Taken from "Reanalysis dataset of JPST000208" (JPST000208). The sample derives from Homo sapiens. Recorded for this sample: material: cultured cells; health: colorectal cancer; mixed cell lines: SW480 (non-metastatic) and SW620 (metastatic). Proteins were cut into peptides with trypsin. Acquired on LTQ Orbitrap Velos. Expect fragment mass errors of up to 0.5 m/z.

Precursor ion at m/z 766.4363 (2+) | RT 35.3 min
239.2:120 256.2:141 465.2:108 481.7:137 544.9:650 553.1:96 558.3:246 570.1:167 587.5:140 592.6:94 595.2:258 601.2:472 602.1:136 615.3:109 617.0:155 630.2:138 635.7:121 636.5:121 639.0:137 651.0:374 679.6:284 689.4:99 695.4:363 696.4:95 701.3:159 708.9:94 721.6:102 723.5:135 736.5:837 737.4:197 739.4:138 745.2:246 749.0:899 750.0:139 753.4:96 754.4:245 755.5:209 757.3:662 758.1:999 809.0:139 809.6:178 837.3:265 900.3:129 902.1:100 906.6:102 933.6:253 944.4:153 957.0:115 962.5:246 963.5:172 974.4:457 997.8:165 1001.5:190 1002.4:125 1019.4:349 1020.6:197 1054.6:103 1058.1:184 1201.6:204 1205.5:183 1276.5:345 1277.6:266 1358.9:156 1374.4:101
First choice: VRAWGPGLHGGIVGR
Posterior probability: 99%
Lower-ranked matches: -
Modifications: none
Elemental formula: C69H110N24O16
Theoretical neutral mass: 1530.8532 Da
Cleavages seen: 9 of 14
Protein: Filamin-B (FLNB, O75369)
Protein's organism: Homo sapiens
Observed mass: 1530.858 Da
Residues the ladder does not order: V1-R2, P6-L8, G14-R15
Peak assignments: 757.3 (parent-H2O++) | 544.9 (b11++) | 601.2 (b12++) | 974.4 (b9) | 651.0 (b13++) | 695.4 (y7) | 1019.4 (y11) | 1276.5 (y13) | 1277.6 (y13 isotope) | 837.3 (b8) | 558.3 (y6) | 962.5 (y10) | 1201.6 (b12) | 1205.5 (y12) | 963.5 (y10 isotope) | 256.2 (b2) | 481.7 (y10++) | 639.0 (y13++) | 696.4 (y7 isotope)